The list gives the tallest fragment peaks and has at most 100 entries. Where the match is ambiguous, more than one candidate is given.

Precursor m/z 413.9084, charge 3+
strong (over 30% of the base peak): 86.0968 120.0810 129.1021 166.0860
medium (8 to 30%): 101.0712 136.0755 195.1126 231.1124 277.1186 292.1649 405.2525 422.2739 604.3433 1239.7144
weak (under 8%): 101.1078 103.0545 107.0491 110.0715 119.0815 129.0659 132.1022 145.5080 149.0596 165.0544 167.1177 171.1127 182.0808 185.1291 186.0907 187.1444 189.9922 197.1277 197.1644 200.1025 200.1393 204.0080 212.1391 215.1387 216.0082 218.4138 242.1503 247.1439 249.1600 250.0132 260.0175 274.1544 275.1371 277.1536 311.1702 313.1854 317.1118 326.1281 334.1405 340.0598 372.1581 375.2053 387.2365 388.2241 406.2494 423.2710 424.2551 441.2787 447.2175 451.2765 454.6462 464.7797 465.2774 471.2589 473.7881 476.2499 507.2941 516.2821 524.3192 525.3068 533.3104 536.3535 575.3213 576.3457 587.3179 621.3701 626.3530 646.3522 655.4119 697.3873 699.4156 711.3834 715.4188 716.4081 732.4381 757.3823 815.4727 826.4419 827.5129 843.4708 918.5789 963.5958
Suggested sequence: KYLQAKLTQF
Match probability: 99%
Modifications: none; Chemical formula: C59H94N14O15; Calculated monoisotopic mass: 1238.7023 Da; Precursor error: +0.9 ppm; Explained intensity: 61%; Cleavages seen: 7 of 9; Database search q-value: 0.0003
Fragment assignments: 166.0860 is y(1), 292.1649 is b(2), 405.2525 is b(3), 533.3104 is b(4), 604.3433 is b(5), 732.4381 is b(6), 473.7881 is b(8)^2, 277.1186 is y(2)-17, 274.1544 is b(2)-18, 275.1371 is b(2)-17, 387.2365 is b(3)-18, 388.2241 is b(3)-17, 516.2821 is b(4)-17, 587.3179 is b(5)-17, 715.4188 is b(6)-17, 827.5129 is b(7)-18, 464.7797 is b(8)-18^2, 465.2774 is b(8)-17^2, 101.1078 is a(1), 576.3457 is a(5), 1239.7144 is p, 187.1444 is LT-28 internal, 197.1277 is LT-18 internal, 200.1025 is QA internal, 200.1393 is AK internal, 215.1387 is LT internal, 242.1503 is LQ internal, 249.1600 is YL-28 internal, 277.1536 is YL internal, 313.1854 is LQA internal, 441.2787 is LQAK internal, 476.2499 is YLQA internal, 86.0968 is imm(L/I), 101.0712 is imm(Q), 120.0810 is imm(F), 136.0755 is imm(Y)

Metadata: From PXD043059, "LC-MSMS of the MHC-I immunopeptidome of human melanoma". Taxonomy: Homo sapiens. No protease was added before measurement. MS used: orbitrap.